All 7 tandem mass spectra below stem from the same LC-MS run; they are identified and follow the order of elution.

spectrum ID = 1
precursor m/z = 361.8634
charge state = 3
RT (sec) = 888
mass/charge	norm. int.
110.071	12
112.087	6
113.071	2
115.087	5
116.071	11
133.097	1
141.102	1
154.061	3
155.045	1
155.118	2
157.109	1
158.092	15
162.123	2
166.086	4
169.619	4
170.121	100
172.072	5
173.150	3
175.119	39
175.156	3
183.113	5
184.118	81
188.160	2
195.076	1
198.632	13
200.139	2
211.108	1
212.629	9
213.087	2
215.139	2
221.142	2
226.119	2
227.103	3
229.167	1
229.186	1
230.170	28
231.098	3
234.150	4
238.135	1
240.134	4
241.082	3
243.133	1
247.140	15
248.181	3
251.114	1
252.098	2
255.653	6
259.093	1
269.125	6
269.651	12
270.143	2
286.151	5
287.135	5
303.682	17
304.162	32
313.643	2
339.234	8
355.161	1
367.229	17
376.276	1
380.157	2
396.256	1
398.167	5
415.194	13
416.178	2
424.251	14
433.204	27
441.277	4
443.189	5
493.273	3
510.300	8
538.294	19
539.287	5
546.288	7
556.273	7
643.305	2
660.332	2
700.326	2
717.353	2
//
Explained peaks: [(175.119, "y1"), (304.162, "y2"), (433.204, "y3"), (546.288, "y4"), (660.332, "y5"), (717.353, "y6"), (367.229, "b1"), (184.118, "b1^2"), (424.251, "b2"), (212.629, "b2^2"), (538.294, "b3"), (269.651, "b3^2"), (157.109, "y1-18"), (158.092, "y1-17"), (286.151, "y2-18"), (287.135, "y2-17"), (415.194, "y3-18"), (416.178, "y3-17"), (643.305, "y5-17"), (700.326, "y6-17"), (339.234, "a1"), (396.256, "a2"), (510.300, "a3"), (172.072, "internal-GN"), (215.139, "internal-IE-28"), (231.098, "internal-EE-28"), (241.082, "internal-EE-18"), (243.133, "internal-IE"), (259.093, "internal-EE"), (110.071, "imm(H)"), (112.087, "imm(R-17)"), (230.170, "intact tag")]
Possible identities:
1. [TMT6plex]-HGNIEER, probability 99%
Theoretical neutral mass: 1082.5672 Da
Share of listed intensity explained: 58%
Cleavages seen: 6 of 6
Precursor neutral mass: 1082.568 Da

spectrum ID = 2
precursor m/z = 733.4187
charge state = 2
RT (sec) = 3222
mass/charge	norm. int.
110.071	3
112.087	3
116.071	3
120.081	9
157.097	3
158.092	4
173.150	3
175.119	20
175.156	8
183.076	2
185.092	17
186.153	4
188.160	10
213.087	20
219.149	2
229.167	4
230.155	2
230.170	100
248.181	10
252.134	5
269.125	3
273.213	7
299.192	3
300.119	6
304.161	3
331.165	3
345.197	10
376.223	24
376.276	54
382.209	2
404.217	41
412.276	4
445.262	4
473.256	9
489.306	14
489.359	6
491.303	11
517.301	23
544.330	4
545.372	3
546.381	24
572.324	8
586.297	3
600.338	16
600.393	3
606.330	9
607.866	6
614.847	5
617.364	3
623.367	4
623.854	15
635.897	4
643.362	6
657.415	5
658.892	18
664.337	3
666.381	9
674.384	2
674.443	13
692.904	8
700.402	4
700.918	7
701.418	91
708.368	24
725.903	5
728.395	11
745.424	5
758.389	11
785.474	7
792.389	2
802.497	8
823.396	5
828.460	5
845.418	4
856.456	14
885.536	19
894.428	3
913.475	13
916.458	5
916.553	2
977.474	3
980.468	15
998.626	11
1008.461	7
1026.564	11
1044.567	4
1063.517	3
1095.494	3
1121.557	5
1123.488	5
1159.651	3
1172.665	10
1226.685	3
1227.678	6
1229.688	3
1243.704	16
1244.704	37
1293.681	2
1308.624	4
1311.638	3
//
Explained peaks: [(376.276, "y1"), (489.359, "y2"), (546.381, "y3"), (674.443, "y4"), (802.497, "y5"), (404.217, "b1"), (517.301, "b2"), (664.337, "b3"), (792.389, "b4"), (977.474, "b6"), (657.415, "y4-17"), (785.474, "y5-17"), (885.536, "y6-64"), (998.626, "y7-64"), (600.338, "b3-64"), (728.395, "b4-64"), (856.456, "b5-64"), (913.475, "b6-64"), (1026.564, "b7-64"), (376.223, "a1"), (489.306, "a2"), (701.418, "p-64^2"), (230.170, "intact tag")]
Possible identities:
1. [+229.1629]-C[+71.0371]LM[+15.9949]QQGIK[+229.1629], probability 90%
Precursor neutral mass: 1464.823 Da

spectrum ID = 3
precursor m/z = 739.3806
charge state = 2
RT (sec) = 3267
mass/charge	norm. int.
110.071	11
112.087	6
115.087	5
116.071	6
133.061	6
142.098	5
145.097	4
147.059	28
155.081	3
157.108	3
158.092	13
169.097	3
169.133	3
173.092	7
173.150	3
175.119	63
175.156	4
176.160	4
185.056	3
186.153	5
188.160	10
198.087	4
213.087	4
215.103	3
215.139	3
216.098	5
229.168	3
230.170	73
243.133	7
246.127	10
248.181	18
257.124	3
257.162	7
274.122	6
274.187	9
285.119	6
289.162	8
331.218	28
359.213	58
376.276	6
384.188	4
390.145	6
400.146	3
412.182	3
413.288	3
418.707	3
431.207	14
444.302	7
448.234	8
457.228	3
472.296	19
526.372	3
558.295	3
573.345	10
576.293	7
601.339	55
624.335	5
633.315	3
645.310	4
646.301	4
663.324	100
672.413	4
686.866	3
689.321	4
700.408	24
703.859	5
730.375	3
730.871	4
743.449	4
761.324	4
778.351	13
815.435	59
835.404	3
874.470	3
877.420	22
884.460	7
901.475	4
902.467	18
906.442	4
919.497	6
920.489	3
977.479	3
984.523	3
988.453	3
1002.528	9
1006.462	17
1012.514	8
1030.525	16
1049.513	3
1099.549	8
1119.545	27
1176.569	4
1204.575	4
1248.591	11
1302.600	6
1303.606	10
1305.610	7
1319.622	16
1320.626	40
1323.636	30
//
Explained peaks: [(175.119, "y1"), (274.187, "y2"), (448.234, "y3"), (576.293, "y4"), (663.324, "y5"), (778.351, "y6"), (877.420, "y7"), (1006.462, "y8"), (1119.545, "y9"), (359.213, "b1"), (472.296, "b2"), (601.339, "b3"), (700.408, "b4"), (815.435, "b5"), (902.467, "b6"), (1030.525, "b7"), (1204.575, "b8"), (157.108, "y1-18"), (158.092, "y1-17"), (257.162, "y2-17"), (431.207, "y3-17"), (645.310, "y5-18"), (646.301, "y5-17"), (761.324, "y6-17"), (988.453, "y8-18"), (884.460, "b6-18"), (1012.514, "b7-18"), (331.218, "a1"), (444.302, "a2"), (573.345, "a3"), (672.413, "a4"), (874.470, "a6"), (1002.528, "a7"), (730.375, "p-18^2"), (730.871, "p-17^2"), (198.087, "internal-SQ-18"), (215.103, "internal-VD"), (215.139, "internal-LE-28"), (216.098, "internal-SQ"), (243.133, "internal-LE"), (246.127, "internal-C[+71.0371]V-28"), (274.122, "internal-C[+71.0371]V"), (390.145, "internal-SQC[+71.0371]"), (457.228, "internal-LEVD"), (112.087, "imm(R-17)"), (230.170, "intact tag")]
Possible identities:
1. [+229.1629]-ELEVDSQC[+71.0371]VR, probability 90%
Precursor neutral mass: 1476.747 Da

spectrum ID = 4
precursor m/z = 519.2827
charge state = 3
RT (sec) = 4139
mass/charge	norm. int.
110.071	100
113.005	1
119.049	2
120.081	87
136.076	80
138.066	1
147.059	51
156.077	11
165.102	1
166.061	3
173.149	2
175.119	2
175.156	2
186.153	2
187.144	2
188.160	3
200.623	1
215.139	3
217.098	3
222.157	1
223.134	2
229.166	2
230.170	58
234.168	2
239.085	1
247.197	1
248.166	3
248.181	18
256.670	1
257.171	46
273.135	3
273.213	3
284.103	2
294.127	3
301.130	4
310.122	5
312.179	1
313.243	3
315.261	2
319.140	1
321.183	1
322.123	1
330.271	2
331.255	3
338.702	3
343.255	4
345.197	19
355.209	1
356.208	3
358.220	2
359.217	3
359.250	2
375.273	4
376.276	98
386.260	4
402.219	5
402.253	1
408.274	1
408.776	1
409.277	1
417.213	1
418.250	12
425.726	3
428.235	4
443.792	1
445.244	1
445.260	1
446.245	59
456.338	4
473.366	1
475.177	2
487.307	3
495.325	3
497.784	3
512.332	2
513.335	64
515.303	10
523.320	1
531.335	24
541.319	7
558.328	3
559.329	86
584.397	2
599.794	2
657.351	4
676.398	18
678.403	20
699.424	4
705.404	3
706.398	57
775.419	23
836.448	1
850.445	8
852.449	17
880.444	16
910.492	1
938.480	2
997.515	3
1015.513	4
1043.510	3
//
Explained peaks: [(376.276, "y1"), (513.335, "y2"), (257.171, "y2^2"), (676.398, "y3"), (338.702, "y3^2"), (850.445, "y4"), (425.726, "y4^2"), (997.515, "y5"), (345.197, "b1"), (446.245, "b2"), (559.329, "b3"), (706.398, "b4"), (880.444, "b5"), (1043.510, "b6"), (359.250, "y1-17"), (495.325, "y2-18"), (417.213, "y4-17^2"), (428.235, "b2-18"), (541.319, "b3-18"), (418.250, "a2"), (531.335, "a3"), (678.403, "a4"), (852.449, "a5"), (1015.513, "a6"), (187.144, "internal-TL-28"), (215.139, "internal-TL"), (273.135, "internal-YH-28"), (294.127, "internal-FC[+71.0371]-28"), (301.130, "internal-YH"), (322.123, "internal-FC[+71.0371]"), (475.177, "internal-C[+71.0371]YH"), (110.071, "imm(H)"), (120.081, "imm(F)"), (136.076, "imm(Y)"), (230.170, "intact tag")]
Possible identities:
1. [+229.1629]-DTLFC[+71.0371]YHK[+229.1629], probability 90%
Precursor neutral mass: 1554.826 Da

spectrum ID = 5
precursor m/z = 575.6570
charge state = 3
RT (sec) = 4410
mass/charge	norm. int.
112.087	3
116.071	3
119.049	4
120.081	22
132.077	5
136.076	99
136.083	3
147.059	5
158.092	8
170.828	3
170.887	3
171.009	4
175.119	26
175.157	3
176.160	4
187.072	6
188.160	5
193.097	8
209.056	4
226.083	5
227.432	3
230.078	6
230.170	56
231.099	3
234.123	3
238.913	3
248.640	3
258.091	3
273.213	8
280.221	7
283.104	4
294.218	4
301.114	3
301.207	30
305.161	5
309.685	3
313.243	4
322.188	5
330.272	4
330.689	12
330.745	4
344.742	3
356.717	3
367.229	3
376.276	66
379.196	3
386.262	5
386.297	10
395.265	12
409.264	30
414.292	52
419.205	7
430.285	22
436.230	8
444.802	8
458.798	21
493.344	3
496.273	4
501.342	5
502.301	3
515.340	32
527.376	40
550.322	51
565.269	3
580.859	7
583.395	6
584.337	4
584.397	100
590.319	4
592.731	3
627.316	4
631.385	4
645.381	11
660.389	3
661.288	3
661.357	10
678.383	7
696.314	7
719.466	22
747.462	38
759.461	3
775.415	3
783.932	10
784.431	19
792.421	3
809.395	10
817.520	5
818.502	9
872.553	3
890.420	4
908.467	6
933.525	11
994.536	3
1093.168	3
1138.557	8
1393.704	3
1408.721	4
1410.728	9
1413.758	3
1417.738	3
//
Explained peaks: [(376.276, "y1"), (550.322, "y2"), (678.383, "y3"), (792.421, "y4"), (301.207, "b1"), (414.292, "b2"), (527.376, "b3"), (584.397, "b4"), (747.462, "b5"), (818.502, "b6"), (933.525, "b7"), (661.357, "y3-17"), (890.420, "y5-17"), (273.213, "a1"), (386.297, "a2"), (719.466, "a5"), (187.072, "internal-AD"), (230.078, "internal-DN"), (301.114, "internal-ADN"), (136.076, "imm(Y)"), (230.170, "intact tag")]
Possible identities:
1. [+229.1629]-ALLGYADNQC[+71.0371]K[+229.1629], probability 90%
Precursor neutral mass: 1723.949 Da
Further peaks fit a co-eluting peptide: [TMT6plex]-K[TMT6plex]TEVLMENFR, charge 3, m/z 575.66; its peaks: y1 175.119, y2 322.188, y3 436.230, y4 565.269, y5 696.314, y6 809.395, b3 817.520, y7 908.467, y9 1138.557

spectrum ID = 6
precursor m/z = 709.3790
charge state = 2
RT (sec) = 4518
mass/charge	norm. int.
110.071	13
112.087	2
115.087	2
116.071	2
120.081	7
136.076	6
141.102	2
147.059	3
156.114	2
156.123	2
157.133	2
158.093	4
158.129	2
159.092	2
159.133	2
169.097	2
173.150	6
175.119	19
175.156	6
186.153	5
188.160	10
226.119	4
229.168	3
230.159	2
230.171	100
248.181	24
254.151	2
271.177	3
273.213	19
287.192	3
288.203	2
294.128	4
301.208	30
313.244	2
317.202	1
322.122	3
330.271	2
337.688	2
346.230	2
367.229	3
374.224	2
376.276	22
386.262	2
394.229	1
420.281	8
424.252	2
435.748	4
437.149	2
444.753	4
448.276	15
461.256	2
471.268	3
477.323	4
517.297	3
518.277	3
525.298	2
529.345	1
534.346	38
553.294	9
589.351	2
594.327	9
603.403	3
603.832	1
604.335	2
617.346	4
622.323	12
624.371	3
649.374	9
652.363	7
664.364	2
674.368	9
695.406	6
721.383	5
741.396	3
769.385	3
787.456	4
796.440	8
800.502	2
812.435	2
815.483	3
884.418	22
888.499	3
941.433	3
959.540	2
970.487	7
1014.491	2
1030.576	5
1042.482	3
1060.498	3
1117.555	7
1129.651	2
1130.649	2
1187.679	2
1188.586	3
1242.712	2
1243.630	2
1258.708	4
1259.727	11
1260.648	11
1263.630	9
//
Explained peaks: [(376.276, "y1"), (477.323, "y2"), (534.346, "y3"), (649.374, "y4"), (796.440, "y5"), (970.487, "y6"), (1117.555, "y7"), (301.208, "b1"), (448.276, "b2"), (622.323, "b3"), (769.385, "b4"), (884.418, "b5"), (941.433, "b6"), (1042.482, "b7"), (273.213, "a1"), (420.281, "a2"), (594.327, "a3"), (741.396, "a4"), (1014.491, "a7"), (437.149, "internal-C[+71.0371]FD"), (120.081, "imm(F)"), (230.171, "intact tag")]
Possible identities:
1. [+229.1629]-AFC[+71.0371]FDGTK[+229.1629], probability 90%
Precursor neutral mass: 1416.743 Da
Further peaks fit a co-eluting peptide: [TMT6plex]-GSSGVGLTAAVLR, charge 2, m/z 708.92; its peaks: y1 175.119, y2 288.203, b2 374.224, b3 461.256, b4 518.277, y5 529.345, b5 617.346, b6 674.368, b7 787.456, y8 800.502, b8 888.499, b9 959.540, b10 1030.576, y12 1130.649

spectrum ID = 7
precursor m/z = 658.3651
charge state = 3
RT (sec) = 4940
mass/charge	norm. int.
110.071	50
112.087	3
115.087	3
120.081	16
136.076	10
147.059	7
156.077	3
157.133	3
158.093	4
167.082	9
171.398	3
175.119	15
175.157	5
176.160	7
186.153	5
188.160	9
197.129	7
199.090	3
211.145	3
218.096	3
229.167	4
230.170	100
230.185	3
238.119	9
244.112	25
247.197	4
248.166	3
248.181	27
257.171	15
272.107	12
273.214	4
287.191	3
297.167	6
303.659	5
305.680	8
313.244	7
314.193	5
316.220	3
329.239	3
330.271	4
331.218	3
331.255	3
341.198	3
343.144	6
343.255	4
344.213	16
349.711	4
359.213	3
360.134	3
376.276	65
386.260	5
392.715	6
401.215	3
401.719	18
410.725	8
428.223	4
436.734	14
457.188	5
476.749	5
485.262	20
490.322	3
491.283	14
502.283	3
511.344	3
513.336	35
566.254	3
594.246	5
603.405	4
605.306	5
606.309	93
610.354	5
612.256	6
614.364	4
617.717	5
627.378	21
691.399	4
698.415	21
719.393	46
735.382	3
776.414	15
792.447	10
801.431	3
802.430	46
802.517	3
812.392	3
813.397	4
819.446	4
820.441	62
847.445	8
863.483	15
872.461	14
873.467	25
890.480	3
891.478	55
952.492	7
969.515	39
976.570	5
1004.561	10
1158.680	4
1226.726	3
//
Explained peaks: [(376.276, "y1"), (513.336, "y2"), (257.171, "y2^2"), (627.378, "y3"), (314.193, "y3^2"), (698.415, "y4"), (349.711, "y4^2"), (872.461, "y5"), (436.734, "y5^2"), (969.515, "y6"), (485.262, "y6^2"), (344.213, "b1"), (491.283, "b2"), (606.309, "b3"), (719.393, "b4"), (820.441, "b5"), (891.478, "b6"), (1004.561, "b7"), (610.354, "y3-17"), (305.680, "y3-17^2"), (341.198, "y4-17^2"), (428.223, "y5-17^2"), (952.492, "y6-17"), (476.749, "y6-17^2"), (802.430, "b5-18"), (873.467, "b6-18"), (316.220, "a1"), (691.399, "a4"), (792.447, "a5"), (863.483, "a6"), (976.570, "a7"), (211.145, "internal-IP"), (244.112, "internal-PC[+71.0371]-28"), (272.107, "internal-PC[+71.0371]"), (343.144, "internal-PC[+71.0371]A"), (360.134, "internal-C[+71.0371]AN"), (457.188, "internal-PC[+71.0371]AN"), (594.246, "internal-PC[+71.0371]ANH"), (110.071, "imm(H)"), (120.081, "imm(F)"), (230.170, "intact tag")]
Possible identities:
1. [+229.1629]-NFDLTAIPC[+71.0371]ANHK[+229.1629], probability 90%
Precursor neutral mass: 1972.073 Da

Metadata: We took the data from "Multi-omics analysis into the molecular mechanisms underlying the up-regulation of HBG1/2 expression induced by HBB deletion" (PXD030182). Organism: Homo sapiens. The study asks how homozygous knockout of HBB in the human erythroid progenitor cell line HUDEP2 leads to up-regulation of HBG1/2 (fetal globin). Wild-type and HBB-knockout cells (three biological replicates each) were compared by ATAC-seq, RNA-seq, TMT-labelled proteomics and TiO2-enriched phosphoproteomics. The digestion used trypsin. Mass spectrometer LTQ Orbitrap, fragmentation HCD.